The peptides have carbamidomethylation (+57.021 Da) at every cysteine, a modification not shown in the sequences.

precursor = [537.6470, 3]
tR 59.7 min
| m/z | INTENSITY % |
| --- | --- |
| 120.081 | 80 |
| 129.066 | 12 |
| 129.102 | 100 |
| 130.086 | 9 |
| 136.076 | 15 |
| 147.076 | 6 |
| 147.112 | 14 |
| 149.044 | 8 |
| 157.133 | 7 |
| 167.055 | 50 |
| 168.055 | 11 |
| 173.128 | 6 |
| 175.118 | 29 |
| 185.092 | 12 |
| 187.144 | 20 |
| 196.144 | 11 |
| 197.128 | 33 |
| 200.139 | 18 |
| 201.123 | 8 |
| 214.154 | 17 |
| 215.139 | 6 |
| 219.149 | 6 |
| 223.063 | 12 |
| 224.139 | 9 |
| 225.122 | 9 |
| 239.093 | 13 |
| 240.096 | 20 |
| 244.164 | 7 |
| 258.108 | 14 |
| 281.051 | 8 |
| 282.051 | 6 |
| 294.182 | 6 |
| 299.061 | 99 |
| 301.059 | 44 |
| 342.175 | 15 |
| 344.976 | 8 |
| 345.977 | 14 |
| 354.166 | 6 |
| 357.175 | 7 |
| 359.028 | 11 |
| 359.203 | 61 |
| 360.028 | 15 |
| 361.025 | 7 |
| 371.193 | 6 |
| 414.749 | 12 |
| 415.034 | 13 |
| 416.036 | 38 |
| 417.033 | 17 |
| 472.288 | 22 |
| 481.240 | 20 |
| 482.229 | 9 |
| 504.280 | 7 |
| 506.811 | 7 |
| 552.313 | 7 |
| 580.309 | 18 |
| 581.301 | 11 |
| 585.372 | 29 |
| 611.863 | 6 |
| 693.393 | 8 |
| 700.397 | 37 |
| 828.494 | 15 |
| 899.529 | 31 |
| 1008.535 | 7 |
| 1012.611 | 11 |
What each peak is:
y(1) 175.118
y(3) 359.203
y(4) 472.288
y(5) 585.372
y(6) 700.397
y(7) 828.494
y(7) 2+ 414.749
y(8) 899.529
y(9) 1012.611
y(9) 2+ 506.811
b(3) 371.193
y(3)-NH3 342.175
y(11)-NH3 2+ 611.863
b(2)-H2O 224.139
b(2)-NH3 225.122
b(3)-NH3 354.166
b(4)-H2O 481.240
b(4)-NH3 482.229
b(5)-H2O 580.309
b(6)-H2O 693.393
b(9)-NH3 1008.535
b(9)-H2O 2+ 504.280
a(2) 214.154
internal-EQV 357.175
Top hit: QLEQVIAKDLLPSR as its M+1 isotope (0.90)
Calculated mass: 1608.9199 Da
Bond coverage: 9 of 13
Protein: Fibrinogen alpha chain (FGA, P02671)
Residues: 203-216
Organism: Homo sapiens

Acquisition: Sample from Homo sapiens. Conditions of this sample: clinical group: rheumatoid arthritis; material: CD8+ T cells; method: LC-MS/MS Q Exactive. Protease for the digest: trypsin. MS/MS fragmentation: HCD.